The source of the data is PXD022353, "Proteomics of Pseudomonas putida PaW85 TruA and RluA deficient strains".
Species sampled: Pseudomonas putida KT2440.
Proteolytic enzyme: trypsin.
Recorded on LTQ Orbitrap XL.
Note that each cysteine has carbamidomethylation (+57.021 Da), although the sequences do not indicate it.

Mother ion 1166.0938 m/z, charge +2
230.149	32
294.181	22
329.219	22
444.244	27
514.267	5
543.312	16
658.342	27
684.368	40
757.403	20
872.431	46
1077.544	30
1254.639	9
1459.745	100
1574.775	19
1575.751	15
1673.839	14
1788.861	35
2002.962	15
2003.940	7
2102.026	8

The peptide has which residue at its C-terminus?
Phenylalanine, written F.

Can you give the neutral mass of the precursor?
In daltons, 2330.173, from (m/z − 1.00728) × 2.

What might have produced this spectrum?
TKVDVDVDPWVYMVGLGYKF
Probability correct: 0.95
Lower-ranked matches: TKVDVDVDPWVYMVGIGYKF (prob. 0.05)

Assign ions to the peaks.
| m/z | ion |
|---|---|
| 1459.745 | y12 |
| 872.431 | b8 |
| 684.368 | y6 |
| 1788.861 | y15 |
| 230.149 | b2 |
| 1077.544 | y9 |
| 444.244 | b4 |
| 658.342 | b6 |
| 294.181 | y2 |
| 329.219 | b3 |
| 757.403 | b7 |
| 1574.775 | y13 |
| 543.312 | b5 |
| 2002.962 | y17 |
| 1673.839 | y14 |
| 1254.639 | b11 |
| 2102.026 | y18 |
| 514.267 | y4 |

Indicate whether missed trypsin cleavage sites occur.
Cleavage was missed after K2 and K19, for a total of 2.